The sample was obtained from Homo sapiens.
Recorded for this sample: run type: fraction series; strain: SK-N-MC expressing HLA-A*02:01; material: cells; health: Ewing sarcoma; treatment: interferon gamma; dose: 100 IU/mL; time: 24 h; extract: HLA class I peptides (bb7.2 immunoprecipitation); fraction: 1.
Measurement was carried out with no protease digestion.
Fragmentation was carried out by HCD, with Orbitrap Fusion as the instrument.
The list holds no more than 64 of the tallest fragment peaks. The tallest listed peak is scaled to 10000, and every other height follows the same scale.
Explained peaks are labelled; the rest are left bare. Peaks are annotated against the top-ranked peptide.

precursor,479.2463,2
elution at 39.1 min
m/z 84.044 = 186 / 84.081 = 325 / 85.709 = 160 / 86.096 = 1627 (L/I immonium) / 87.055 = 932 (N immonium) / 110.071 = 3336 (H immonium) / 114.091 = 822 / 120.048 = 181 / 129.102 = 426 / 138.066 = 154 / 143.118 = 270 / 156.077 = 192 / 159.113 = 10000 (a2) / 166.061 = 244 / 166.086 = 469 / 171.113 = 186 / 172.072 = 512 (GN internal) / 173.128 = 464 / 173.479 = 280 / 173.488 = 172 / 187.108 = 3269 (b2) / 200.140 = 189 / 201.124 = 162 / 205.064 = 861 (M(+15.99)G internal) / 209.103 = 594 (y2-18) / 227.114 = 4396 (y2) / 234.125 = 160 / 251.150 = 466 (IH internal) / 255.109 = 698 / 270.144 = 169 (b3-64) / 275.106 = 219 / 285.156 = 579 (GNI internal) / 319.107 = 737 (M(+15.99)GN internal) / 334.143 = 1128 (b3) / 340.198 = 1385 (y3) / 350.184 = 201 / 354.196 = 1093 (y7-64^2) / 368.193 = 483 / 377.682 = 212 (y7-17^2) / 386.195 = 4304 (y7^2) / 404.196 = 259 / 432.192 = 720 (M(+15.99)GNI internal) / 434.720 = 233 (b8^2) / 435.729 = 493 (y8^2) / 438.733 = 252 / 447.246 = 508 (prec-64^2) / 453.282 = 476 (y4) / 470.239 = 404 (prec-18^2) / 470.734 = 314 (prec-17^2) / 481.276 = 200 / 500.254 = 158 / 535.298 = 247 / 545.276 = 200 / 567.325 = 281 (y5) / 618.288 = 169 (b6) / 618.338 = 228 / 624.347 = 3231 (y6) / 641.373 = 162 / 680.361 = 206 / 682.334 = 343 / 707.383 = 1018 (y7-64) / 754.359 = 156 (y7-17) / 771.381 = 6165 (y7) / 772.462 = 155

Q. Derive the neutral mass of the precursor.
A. Using (m/z − 1.00728) × 2, the mass is 956.478 Da.

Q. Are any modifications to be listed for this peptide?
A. Yes, list oxidation on M3.

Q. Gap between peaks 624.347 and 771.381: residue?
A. The step is 147.034; methionine (M) with oxidation has residue mass 147.035 and matches it.

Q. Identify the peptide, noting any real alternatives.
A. SVM(+15.99)GNIIHA
Match confidence: 99%
Alternatives: none found

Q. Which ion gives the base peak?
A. The peak at m/z 159.113 belongs to a2, i.e. the first 2 residues (SV), charge 1+, minus CO.